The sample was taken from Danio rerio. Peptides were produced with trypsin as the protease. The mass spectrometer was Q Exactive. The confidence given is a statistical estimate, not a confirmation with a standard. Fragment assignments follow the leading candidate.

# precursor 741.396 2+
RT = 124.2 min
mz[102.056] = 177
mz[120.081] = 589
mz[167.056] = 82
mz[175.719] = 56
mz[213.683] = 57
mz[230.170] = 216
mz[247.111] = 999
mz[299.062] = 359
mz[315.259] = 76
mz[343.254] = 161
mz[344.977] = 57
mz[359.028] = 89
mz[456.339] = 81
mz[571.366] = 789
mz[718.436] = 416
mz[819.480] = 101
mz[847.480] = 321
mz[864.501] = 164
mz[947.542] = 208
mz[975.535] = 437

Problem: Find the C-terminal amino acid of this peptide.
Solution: Methionine, i.e. M.

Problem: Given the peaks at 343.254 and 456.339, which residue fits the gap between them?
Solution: The difference is 113.085, which corresponds to leucine or isoleucine (L/I), residue mass 113.084.

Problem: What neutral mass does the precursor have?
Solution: 1480.777 Da, i.e. (m/z − 1.00728) × 2.

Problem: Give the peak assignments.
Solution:
247.111	y2 +PM
343.254	b1 +(tmt)-L
456.339	b2 +L
571.366	b3 +D
718.436	b4 +F
847.480	b5 +E
975.535	b6 +Q
315.259	a1
819.480	a5
947.542	a6
102.056	Imm-E
120.081	Imm-F
230.170	tag ion

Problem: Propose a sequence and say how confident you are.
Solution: (tmt)-LLDFEQFLPM
Probability: 99%

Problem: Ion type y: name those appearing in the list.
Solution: y2.

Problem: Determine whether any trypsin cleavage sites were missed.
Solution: No missed cleavages.

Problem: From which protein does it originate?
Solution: Uncharacterized protein isoform X1 (wu:fa98e09, A0A8M9PKL9), residues 122 to 131; the same sequence is also encoded elsewhere (other genes: 5).

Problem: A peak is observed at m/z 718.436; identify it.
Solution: The m/z 718.436 peak is b4, meaning the first 4 residues (LLDF), charge 1+.